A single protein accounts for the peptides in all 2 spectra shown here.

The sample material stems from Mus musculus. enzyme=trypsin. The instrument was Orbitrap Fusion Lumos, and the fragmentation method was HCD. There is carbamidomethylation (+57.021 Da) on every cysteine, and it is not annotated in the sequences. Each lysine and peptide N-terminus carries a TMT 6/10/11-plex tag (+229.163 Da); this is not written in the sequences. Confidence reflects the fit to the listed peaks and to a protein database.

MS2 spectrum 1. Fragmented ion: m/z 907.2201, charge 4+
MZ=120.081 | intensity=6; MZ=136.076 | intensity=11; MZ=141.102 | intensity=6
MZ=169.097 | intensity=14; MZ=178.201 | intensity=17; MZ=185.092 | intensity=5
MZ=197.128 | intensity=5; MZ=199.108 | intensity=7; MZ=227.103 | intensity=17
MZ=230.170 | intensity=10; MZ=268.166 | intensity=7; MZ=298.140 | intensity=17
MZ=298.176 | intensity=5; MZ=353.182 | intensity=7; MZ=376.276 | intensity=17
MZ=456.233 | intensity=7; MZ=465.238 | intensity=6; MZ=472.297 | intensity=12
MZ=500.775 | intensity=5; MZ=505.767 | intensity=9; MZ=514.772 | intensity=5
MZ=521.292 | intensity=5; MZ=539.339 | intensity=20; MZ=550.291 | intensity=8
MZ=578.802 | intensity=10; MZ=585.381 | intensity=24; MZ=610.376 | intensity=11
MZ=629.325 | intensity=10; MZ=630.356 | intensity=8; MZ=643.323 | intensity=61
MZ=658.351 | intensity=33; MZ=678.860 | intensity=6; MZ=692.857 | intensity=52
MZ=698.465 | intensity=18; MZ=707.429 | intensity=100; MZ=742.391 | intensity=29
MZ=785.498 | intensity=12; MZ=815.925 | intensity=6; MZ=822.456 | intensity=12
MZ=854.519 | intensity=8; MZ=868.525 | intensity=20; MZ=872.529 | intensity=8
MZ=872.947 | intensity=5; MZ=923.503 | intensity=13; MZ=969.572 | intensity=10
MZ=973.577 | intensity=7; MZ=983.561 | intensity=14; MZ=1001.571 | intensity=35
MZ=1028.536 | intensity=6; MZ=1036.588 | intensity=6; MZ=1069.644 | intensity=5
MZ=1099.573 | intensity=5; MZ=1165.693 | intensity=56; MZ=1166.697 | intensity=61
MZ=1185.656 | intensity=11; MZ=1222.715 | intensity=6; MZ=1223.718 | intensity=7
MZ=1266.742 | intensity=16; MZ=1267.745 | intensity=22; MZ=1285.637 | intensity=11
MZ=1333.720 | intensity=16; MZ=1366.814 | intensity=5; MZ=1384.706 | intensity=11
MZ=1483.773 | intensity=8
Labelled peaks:
120.081 → immonium F
136.076 → immonium Y
141.102 → int PA-CO
169.097 → int PA
185.092 → int PS
199.108 → int PE-CO
227.103 → int PE
230.170 → tag ion
298.140 → int PEA
376.276 → y1
456.233 → b7-H2O++
465.238 → b7++
505.767 → b8-H2O++
514.772 → b8++
521.292 → b3
539.339 → y2
550.291 → b9++
578.802 → b10++
610.376 → y3
630.356 → a4
643.323 → b11++
658.351 → b4
692.857 → b12++
707.429 → y4
742.391 → b13++
815.925 → b14++
822.456 → y5
872.947 → b15++
923.503 → y6
1028.536 → b8
1036.588 → y7
1099.573 → b9
1285.637 → b11
1333.720 → y10
1384.706 → b12
1483.773 → b13
Putative peptide: SFGHPSSVAGEVVFNTGLGGYPEALTDPAYK (firm, 99%)

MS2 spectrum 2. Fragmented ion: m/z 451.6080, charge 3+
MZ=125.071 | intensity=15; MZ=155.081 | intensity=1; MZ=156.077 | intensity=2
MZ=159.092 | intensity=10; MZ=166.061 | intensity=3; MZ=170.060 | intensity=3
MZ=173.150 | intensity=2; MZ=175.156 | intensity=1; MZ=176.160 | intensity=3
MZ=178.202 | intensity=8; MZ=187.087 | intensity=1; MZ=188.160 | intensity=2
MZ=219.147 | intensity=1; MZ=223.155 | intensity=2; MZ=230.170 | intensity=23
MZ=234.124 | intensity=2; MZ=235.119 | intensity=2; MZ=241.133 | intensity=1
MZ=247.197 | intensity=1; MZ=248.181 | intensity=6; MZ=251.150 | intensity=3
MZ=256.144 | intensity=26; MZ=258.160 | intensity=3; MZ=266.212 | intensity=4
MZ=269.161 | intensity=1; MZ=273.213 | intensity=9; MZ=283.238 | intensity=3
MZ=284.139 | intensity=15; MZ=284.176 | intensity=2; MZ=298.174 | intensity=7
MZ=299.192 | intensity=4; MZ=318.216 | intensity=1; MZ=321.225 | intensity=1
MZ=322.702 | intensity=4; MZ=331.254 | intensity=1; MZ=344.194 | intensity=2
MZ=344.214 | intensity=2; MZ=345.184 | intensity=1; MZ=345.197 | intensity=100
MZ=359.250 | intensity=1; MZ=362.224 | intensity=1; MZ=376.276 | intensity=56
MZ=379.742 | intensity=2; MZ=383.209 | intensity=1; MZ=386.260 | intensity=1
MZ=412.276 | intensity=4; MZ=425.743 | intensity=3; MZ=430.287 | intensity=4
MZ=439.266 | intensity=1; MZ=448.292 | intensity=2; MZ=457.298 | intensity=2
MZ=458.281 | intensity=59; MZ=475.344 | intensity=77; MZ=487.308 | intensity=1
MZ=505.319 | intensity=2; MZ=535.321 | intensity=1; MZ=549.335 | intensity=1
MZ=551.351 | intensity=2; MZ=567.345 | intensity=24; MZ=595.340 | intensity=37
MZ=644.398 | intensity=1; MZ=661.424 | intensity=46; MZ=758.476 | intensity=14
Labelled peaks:
159.092 → immonium W
223.155 → int IH-CO
230.170 → tag ion
235.119 → int HP
251.150 → int IH
256.144 → int PW-CO
284.139 → int PW
298.174 → b3++
322.702 → y3-NH3++
345.197 → b1
359.250 → y1-NH3
376.276 → y1
379.742 → y4++
383.209 → int PWV
430.287 → a2
458.281 → b2
475.344 → y2
567.345 → a3
595.340 → b3
644.398 → y3-NH3
661.424 → y3
758.476 → y4
Putative peptide: N[Deamidated]IHPWVK (firm, 99%)

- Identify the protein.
  Carbamoyl-phosphate synthase [ammonia], mitochondrial (Cps1, Q8C196).

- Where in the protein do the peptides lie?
  SFGHPSSVAGEVVFNTGLGGYPEALTDPAYK (60-90), NIHPWVK (936-942).

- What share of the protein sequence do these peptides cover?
  3% coverage, from 38 of 1500 residues.